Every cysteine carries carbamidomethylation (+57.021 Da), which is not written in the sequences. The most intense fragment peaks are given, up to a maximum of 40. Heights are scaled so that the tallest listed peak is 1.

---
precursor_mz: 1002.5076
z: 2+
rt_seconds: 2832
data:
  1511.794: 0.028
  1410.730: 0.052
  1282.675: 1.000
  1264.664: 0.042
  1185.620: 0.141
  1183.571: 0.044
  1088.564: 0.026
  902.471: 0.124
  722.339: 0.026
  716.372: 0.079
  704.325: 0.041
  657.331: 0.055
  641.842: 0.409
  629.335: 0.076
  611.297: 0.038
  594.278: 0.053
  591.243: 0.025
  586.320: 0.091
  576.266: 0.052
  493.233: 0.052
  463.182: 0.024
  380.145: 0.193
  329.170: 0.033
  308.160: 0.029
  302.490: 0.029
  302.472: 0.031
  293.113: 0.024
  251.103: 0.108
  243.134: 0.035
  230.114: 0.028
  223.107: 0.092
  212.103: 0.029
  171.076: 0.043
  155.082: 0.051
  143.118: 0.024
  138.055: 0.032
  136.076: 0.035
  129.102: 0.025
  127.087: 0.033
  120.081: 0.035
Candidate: none found
Neutral mass: 2003.001 Da

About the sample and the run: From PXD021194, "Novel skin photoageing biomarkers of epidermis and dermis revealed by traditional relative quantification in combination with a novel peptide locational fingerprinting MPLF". Organism of origin: Homo sapiens. Digested with trypsin. Analysis was carried out on Q Exactive.